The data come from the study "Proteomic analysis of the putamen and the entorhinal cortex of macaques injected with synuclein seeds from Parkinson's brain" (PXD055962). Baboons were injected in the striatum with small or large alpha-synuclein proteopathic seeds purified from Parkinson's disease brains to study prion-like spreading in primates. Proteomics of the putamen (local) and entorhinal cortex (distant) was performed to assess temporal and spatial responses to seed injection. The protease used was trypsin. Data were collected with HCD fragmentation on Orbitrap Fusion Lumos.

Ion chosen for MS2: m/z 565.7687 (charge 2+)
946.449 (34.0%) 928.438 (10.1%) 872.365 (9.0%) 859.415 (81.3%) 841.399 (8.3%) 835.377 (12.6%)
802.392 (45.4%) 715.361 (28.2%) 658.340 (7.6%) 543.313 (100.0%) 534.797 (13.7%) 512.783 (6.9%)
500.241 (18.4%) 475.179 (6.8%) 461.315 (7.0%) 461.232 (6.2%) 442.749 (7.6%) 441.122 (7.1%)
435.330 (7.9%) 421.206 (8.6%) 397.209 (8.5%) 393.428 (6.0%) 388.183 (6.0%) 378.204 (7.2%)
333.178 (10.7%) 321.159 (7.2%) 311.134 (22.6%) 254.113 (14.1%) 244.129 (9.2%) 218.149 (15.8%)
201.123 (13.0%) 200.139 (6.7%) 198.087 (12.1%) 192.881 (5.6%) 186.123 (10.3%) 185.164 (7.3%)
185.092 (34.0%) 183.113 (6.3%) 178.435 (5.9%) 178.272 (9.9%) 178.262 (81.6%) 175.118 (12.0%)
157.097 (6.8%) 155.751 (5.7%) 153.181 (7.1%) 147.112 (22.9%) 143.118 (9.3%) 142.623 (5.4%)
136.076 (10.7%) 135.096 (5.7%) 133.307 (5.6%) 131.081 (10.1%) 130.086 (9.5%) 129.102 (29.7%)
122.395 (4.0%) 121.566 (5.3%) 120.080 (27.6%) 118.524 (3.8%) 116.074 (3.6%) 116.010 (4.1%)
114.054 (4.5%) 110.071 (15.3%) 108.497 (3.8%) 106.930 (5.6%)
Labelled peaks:
* 114.05 = b1
* 129.10 = y1-H2O
* 130.09 = y1-NH3
* 147.11 = y1
* 157.10 = a2
* 185.09 = b2
* 200.14 = y2-H2O
* 201.12 = y2-NH3
* 218.15 = y2
* 244.13 = a3
* 254.11 = b3-H2O
* 311.13 = b4-H2O
* 321.16 = y6-NH3^2+
* 333.18 = y3
* 397.21 = int PLDA
* 421.21 = y9-H2O^2+
* 500.24 = y11-H2O^2+
* 543.31 = y5
* 658.34 = y6
* 715.36 = y7
* 802.39 = y8
* 841.40 = y9-H2O
* 859.42 = y9
* 928.44 = y10-H2O
* 946.45 = y10
Leading candidate: [Acetyl]-AASGSGDPLDAK
Probability: 99%
Could also be: none
Modified residues: acetylation on the N-terminus
Theoretical neutral mass: 1129.5251 Da
Error: -2.0 ppm
Matched intensity: 59%
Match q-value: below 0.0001
Measured neutral mass: 1129.523 Da
Residues the ladder does not order: P8-L9